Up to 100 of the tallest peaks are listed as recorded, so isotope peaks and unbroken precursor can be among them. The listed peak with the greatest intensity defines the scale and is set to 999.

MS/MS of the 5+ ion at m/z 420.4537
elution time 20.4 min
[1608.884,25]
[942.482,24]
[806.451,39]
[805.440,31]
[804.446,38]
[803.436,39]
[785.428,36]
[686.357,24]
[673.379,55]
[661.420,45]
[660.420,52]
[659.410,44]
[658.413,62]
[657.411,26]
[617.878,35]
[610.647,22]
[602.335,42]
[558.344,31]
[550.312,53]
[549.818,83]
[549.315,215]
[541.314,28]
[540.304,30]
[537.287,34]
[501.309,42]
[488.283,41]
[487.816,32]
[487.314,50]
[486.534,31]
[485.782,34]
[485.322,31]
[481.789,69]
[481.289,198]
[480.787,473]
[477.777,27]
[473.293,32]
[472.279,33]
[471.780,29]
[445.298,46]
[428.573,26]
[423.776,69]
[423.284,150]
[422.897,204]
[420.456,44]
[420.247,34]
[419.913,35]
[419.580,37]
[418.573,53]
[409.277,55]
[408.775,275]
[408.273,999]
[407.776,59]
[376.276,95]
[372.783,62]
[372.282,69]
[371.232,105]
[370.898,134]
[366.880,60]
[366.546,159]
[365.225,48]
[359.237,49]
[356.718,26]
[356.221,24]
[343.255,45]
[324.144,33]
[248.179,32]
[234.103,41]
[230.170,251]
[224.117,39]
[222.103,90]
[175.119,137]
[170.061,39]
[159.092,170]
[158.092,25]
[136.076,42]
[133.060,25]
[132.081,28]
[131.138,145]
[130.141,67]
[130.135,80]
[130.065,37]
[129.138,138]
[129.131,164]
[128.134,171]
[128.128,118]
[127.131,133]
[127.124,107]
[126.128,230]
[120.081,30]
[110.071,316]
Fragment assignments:
408.273  b(3)++
480.787  y(6)++
110.071  Imm-H
408.775  b(3)++ isotope
230.170  tag ion
126.128  reporter
549.315  y(7)++
481.289  y(6)++ isotope
128.134  reporter
159.092  Imm-W
129.131  reporter
366.546  y(7)+++
131.138  reporter
129.138  reporter
175.119  y(1)
127.131  reporter
128.128  reporter
127.124  reporter
549.818  y(7)++ isotope
130.135  reporter
481.789  y(6)++ 2nd isotope
130.141  reporter
366.880  y(7)+++ isotope
409.277  b(3)++ 2nd isotope
418.573  b(6)+++
359.237  y(3)
445.298  int K(tmt)D-CO
343.255  b(1)
420.456  prec^5
501.309  b(4)++
602.335  int DK(tmt)E
488.283  y(4)
324.144  int WH
472.279  y(6)-NH3++
473.293  int K(tmt)D
558.344  int K(tmt)EA
471.780  y(6)-H2O++
428.573  y(8)+++
158.092  y(1)-NH3
Match: (tmt)-LK(tmt)DWHDK(tmt)EAIR 99%
Modifications: a TMT 6/10/11-plex tag on the N-terminus, a TMT 6/10/11-plex tag on K2 and a TMT 6/10/11-plex tag on K7
Monoisotopic mass: 2097.2303 Da
Mass error: +0.8 ppm
Explained intensity: 68%
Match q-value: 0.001
Protein: Polypeptide N-acetylgalactosaminyltransferase 10 (GALNT10, Q86SR1)
Location: 71-81
Species: Homo sapiens
Measured neutral mass: 2097.232 Da
Order not shown by the fragments: K2-D3, A9-I10

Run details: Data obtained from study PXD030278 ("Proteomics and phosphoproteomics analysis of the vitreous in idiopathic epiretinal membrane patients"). Organism(s): Homo sapiens. Sample details: material: vitreous humor. Enzymatic digestion was performed using trypsin. Instrument and fragmentation method: Orbitrap Exploris 480, HCD.